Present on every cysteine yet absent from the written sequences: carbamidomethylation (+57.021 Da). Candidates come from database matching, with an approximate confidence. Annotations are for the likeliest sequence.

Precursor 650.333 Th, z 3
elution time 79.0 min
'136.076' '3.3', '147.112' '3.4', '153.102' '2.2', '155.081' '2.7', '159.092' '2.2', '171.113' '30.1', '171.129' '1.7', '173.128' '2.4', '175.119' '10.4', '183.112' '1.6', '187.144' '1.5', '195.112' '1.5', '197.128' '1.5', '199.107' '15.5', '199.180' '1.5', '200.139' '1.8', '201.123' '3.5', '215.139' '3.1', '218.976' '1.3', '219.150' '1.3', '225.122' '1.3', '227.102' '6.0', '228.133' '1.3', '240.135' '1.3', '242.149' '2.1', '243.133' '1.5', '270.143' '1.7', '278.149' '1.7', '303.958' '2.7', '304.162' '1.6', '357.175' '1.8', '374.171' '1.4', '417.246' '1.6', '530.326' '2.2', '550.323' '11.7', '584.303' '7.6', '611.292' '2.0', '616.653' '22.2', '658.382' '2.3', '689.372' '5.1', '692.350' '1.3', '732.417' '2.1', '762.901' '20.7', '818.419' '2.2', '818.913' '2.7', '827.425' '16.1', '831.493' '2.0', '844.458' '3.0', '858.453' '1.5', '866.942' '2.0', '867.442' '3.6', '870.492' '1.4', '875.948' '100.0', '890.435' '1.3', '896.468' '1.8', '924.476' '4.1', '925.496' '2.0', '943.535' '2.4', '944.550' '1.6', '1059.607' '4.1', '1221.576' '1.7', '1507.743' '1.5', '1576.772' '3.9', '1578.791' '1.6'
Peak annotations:
ion	m/z
y(1)	175.12
y(2)	304.16
y(3)	417.25
y(4)	530.33
y(5)	658.38
y(6)	844.46
y(7)	943.54
y(8)(2+)	550.32
y(10)(2+)	689.37
y(11)(2+)	762.90
y(12)(2+)	827.43
y(13)(2+)	875.95
y(13)(3+)	584.30
y(14)(2+)	924.48
y(14)(3+)	616.65
b(2)	199.11
y(12)-18(2+)	818.42
y(12)-17(2+)	818.91
y(13)-18(2+)	866.94
y(13)-17(2+)	867.44
b(3)-18	278.15
a(2)	171.11
internal-PP	195.11
internal-LE-28	215.14
internal-LE-18	225.12
internal-PE	227.10
internal-QI	242.15
internal-LE	243.13
internal-PEF	374.17
imm Y	136.08
imm W	159.09
Possible sequences: {"TPPEFYDRVWQILER": "99%"}
Intensity explained: 82%
Backbone bonds with an ion: 13 of 14
Source protein: Phosphorylase b kinase regulatory subunit beta (Phkb, Q7TSH2)
Precursor neutral mass: 1947.977 Da
Order taken from the database: Y6-D7

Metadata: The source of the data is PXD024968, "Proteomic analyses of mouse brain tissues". The sample was prepared from Mus musculus. Tissue proteins run briefly into an SDS-PAGE gel, single band excised, trypsin digested; label-free shotgun LC-MS/MS on a Q Exactive HF; Mascot search against mouse SwissProt. Protease: trypsin. MS/MS on Q Exactive HF, fragmentation by HCD.